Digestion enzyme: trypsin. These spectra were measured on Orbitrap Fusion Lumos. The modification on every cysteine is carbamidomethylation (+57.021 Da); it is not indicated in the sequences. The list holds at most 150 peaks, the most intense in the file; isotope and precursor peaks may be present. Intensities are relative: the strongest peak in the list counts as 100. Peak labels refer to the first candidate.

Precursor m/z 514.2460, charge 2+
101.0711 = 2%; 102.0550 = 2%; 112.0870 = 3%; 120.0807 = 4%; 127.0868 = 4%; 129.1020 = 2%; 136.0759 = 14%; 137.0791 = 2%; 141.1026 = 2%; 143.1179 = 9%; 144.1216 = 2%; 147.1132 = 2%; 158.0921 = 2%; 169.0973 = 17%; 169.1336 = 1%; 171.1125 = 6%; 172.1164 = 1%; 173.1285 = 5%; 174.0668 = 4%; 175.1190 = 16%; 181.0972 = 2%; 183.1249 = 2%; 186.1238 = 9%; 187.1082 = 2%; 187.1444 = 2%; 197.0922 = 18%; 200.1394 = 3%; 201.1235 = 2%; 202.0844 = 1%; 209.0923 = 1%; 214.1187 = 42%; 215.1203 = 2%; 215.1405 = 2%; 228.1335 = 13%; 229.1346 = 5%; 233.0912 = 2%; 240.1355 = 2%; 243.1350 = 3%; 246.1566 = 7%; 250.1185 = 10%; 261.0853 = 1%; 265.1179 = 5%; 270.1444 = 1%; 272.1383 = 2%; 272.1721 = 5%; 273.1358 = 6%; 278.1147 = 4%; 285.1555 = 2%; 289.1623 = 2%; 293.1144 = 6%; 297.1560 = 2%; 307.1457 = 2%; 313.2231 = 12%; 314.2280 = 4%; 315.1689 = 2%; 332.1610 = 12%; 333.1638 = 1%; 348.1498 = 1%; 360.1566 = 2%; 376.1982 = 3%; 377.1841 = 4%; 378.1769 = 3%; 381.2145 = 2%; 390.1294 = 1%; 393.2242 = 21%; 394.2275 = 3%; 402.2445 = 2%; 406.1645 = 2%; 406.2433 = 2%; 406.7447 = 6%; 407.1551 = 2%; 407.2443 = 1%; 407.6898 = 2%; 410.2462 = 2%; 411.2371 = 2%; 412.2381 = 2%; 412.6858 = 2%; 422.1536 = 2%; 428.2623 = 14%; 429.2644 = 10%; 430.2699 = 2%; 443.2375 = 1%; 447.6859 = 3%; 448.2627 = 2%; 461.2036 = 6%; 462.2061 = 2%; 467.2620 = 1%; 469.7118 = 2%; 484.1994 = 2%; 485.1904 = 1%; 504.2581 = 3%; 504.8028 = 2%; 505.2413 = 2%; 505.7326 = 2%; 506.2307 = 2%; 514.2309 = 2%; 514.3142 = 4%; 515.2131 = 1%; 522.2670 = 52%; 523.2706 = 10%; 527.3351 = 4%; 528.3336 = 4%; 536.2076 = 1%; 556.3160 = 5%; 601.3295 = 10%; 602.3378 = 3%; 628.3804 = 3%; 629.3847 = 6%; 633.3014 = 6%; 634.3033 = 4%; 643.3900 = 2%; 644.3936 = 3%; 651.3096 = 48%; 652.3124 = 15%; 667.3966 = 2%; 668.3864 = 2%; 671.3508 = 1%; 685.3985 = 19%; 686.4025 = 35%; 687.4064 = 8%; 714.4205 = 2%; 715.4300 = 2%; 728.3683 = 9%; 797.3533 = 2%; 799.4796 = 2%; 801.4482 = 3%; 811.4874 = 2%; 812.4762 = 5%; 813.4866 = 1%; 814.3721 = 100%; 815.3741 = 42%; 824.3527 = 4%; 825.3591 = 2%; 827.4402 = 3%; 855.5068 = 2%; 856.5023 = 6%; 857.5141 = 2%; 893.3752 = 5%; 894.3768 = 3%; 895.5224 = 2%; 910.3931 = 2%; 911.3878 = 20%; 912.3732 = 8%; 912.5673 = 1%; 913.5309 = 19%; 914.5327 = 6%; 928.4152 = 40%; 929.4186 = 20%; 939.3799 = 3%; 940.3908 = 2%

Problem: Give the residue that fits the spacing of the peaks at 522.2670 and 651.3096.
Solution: It works out to 129.0426, which fits glutamate (E) (residue mass 129.0426).

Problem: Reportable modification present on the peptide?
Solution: Negative.

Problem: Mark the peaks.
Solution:
m/z 175.1190: y(1) +R
m/z 246.1566: y(2) +A
m/z 393.2242: y(3) +F
m/z 522.2670: y(4) +E
m/z 651.3096: y(5) +E
m/z 814.3721: y(6) +Y
m/z 407.6898: y(6)(2+)
m/z 928.4152: y(7) +N
m/z 214.1187: b(2) +VN
m/z 377.1841: b(3) +Y
m/z 158.0921: y(1)-17
m/z 376.1982: y(3)-17
m/z 504.2581: y(4)-18
m/z 633.3014: y(5)-18
m/z 797.3533: y(6)-17
m/z 911.3878: y(7)-17
m/z 197.0922: b(2)-17
m/z 360.1566: b(3)-17
m/z 186.1238: a(2)
m/z 505.2413: parent-18(2+)
m/z 505.7326: parent-17(2+)
m/z 250.1185: NY-28 internal
m/z 265.1179: YE-28 internal
m/z 278.1147: NY internal
m/z 293.1144: YE internal
m/z 407.1551: NYE internal
m/z 422.1536: YEE internal
m/z 102.0550: imm. E
m/z 112.0870: imm. R-17
m/z 120.0807: imm. F
m/z 136.0759: imm. Y
m/z 137.0791: imm. Y 13C
m/z 215.1203: b(2) 13C
m/z 394.2275: y(3) 13C
m/z 506.2307: parent-17(2+) 13C
m/z 523.2706: y(4) 13C
m/z 634.3033: y(5)-18 13C
m/z 652.3124: y(5) 13C
m/z 815.3741: y(6) 13C
m/z 929.4186: y(7) 13C

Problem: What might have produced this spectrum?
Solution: VNYEEFAR
Assignment confidence: 0.99